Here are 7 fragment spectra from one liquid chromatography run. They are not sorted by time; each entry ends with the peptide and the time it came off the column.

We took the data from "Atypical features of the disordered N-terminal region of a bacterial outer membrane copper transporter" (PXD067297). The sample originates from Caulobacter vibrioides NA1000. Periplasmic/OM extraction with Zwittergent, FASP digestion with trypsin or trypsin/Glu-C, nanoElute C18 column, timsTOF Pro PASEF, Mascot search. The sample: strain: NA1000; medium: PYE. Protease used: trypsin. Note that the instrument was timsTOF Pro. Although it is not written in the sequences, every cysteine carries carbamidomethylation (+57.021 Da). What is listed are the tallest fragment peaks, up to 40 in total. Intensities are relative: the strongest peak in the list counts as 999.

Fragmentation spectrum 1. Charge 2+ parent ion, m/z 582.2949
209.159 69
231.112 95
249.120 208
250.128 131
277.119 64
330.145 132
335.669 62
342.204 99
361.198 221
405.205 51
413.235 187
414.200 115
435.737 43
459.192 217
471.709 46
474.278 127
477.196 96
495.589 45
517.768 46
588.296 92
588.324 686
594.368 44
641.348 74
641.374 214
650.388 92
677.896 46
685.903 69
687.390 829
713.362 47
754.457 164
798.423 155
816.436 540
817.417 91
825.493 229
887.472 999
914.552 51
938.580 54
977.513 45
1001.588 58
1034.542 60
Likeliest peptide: EFAEVNLWR, probability 0.99
Assignments:
887.472 → y7
687.390 → y5
588.324 → y4
816.436 → y6
361.198 → y2
459.192 → b4-H2O
249.120 → a2
798.423 → y6-H2O
330.145 → b3-H2O
474.278 → y3
414.200 → AEVN internal
477.196 → b4
277.119 → b2
1034.542 → y8
517.768 → y8 2+
Eluted at 41.0 min

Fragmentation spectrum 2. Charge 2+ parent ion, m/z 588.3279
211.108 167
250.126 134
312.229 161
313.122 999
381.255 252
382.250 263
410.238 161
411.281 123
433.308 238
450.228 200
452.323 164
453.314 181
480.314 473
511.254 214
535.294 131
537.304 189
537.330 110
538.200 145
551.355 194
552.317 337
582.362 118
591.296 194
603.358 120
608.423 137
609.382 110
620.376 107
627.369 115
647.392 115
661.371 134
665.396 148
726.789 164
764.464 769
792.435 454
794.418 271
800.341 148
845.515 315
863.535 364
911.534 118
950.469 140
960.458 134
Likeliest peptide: QVGVPALVVFM(ox), probability 0.99
Assignments:
313.122 → y2
764.464 → b8
792.435 → y7
863.535 → b9
552.317 → b6
845.515 → b9-H2O
511.254 → y4
211.108 → b2-NH3
312.229 → LVV internal
665.396 → b7
535.294 → b6-NH3
647.392 → b7-H2O
Eluted at 54.7 min

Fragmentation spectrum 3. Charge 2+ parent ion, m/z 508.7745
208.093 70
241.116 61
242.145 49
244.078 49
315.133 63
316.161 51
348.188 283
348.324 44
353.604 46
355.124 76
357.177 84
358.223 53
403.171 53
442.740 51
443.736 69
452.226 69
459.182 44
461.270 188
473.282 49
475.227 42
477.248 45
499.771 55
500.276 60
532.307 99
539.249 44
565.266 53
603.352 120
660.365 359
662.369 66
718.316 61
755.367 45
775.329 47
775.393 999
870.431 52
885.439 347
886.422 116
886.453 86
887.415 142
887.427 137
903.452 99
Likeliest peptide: IQDGAAISGGK, probability 0.98
Assignments:
775.393 → y9
660.365 → y8
885.439 → y10-H2O
348.188 → y4
461.270 → y5
603.352 → y7
886.422 → y10-NH3
532.307 → y6
903.452 → y10
357.177 → b3
452.226 → y10 2+
500.276 → p-H2O 2+ 13C
499.771 → p-H2O 2+
870.431 → b10
539.249 → b6-NH3
Eluted at 13.7 min

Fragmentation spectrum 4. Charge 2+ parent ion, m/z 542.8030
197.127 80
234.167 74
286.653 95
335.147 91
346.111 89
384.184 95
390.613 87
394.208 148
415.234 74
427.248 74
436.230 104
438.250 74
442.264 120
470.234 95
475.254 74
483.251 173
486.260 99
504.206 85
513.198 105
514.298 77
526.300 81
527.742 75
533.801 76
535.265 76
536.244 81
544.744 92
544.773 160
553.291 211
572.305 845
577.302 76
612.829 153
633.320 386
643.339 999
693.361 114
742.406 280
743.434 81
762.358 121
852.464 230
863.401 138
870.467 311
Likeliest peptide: LTQVAPAKDAA, probability 0.99
Assignments:
643.339 → y7
572.305 → y6
870.467 → y9
742.406 → y8
852.464 → y9-H2O
483.251 → PAKDA internal
442.264 → b4
486.260 → y10 2+
286.653 → y6 2+
197.127 → b2-H2O
533.801 → p-H2O 2+
475.254 → y5
Eluted at 16.2 min

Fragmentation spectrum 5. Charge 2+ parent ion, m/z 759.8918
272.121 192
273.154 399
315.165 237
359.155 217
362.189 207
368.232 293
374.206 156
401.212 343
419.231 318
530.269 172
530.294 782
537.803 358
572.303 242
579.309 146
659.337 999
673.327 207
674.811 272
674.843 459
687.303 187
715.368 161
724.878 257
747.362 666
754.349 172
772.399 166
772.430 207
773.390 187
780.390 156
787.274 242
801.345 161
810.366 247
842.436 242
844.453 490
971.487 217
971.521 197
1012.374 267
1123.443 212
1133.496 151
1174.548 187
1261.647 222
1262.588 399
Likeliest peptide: AVFTEQALESGKPAA, probability 0.99
Assignments:
659.337 → y7
530.294 → y6
747.362 → b7
674.843 → y13 2+
273.154 → SGK internal
401.212 → b4-H2O
419.231 → b4
368.232 → y4-H2O
842.436 → b8-H2O
1261.647 → b12
359.155 → TEQ internal
971.487 → b9-H2O
772.430 → y8
971.521 → y10
530.269 → b5-H2O
715.368 → b14 2+
Eluted at 31.3 min

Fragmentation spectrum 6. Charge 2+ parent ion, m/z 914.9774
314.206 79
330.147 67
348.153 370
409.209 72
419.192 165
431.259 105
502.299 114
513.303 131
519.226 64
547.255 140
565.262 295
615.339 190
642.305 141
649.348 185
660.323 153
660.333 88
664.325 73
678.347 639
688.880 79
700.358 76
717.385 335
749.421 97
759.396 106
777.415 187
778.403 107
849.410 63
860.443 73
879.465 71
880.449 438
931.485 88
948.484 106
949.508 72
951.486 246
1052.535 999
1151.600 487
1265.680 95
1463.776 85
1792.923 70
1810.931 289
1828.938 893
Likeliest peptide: YTTAQLVTAYTNANLGK, probability 0.99
Assignments:
1052.535 → y10
1828.938 → p
678.347 → b6
1151.600 → y11
880.449 → y8
348.153 → b3-H2O
717.385 → y7
565.262 → b5
951.486 → y9
777.415 → b7
419.192 → b4-H2O
547.255 → b5-H2O
502.299 → y5
759.396 → b7-H2O
431.259 → y4
749.421 → a7
931.485 → b9-H2O
660.333 → b6-H2O
1463.776 → y14
314.206 → LVT internal
700.358 → y7-NH3
860.443 → b8-H2O
949.508 → b9
Eluted at 39.9 min

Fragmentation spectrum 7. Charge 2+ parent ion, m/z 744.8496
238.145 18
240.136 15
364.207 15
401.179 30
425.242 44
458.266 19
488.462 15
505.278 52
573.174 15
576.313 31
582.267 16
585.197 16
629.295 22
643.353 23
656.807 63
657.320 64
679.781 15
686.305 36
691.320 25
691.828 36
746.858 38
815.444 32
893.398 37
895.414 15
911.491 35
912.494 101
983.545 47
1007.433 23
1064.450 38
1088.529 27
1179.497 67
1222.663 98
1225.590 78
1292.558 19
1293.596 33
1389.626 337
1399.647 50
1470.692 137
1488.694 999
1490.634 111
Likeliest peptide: VPLDGGGYTIDHSSA, probability 0.99
Assignments:
1488.694 → p
1389.626 → y14
1225.590 → b12
1179.497 → y12
656.807 → b13 2+
1399.647 → b14
425.242 → b4
1064.450 → y11
893.398 → y8
691.828 → b14-H2O 2+ 13C
686.305 → y14-H2O 2+
401.179 → y4
1088.529 → b11
691.320 → b14-H2O 2+
1007.433 → y10
629.295 → y6
1292.558 → y13
Eluted at 28.0 min